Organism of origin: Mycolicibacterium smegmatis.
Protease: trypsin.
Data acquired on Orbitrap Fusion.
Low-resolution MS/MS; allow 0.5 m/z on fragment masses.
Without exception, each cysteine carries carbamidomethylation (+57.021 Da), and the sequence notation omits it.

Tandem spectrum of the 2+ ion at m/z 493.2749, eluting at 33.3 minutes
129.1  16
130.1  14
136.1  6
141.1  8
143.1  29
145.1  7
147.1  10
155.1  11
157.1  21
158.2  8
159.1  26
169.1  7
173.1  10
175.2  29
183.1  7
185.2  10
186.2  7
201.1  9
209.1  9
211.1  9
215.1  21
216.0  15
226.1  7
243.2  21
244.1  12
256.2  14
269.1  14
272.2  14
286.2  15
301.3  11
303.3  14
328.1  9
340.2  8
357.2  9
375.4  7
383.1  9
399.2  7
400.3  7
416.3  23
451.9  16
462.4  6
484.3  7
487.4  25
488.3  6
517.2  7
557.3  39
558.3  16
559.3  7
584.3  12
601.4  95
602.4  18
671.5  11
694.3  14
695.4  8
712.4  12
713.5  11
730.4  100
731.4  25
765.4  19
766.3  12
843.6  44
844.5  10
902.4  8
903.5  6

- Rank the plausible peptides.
  1. AALENALQR | 99%

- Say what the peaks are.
  175.2 y1 | 303.3 y2 | 416.3 y3 | 487.4 y4 | 601.4 y5 | 301.3 y5 2+ | 730.4 y6 | 843.6 y7 | 143.1 b2 | 256.2 b3 | 157.1 y1-H2O | 286.2 y2-NH3 | 584.3 y5-NH3 | 712.4 y6-H2O | 484.3 parent-H2O 2+ | 488.3 y4 M+1 | 602.4 y5 M+1 | 731.4 y6 M+1 | 844.5 y7 M+1

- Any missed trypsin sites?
  There are none.

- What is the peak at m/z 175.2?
  m/z 175.2 is y1: the last residue (R), charge 1+.

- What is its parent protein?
  Conserved alanine and leucine rich protein (MSMEI_5939, I7GA12), residues 245 to 253.

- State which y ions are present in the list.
  y1, y2, y3, y4, y5, y6 and y7.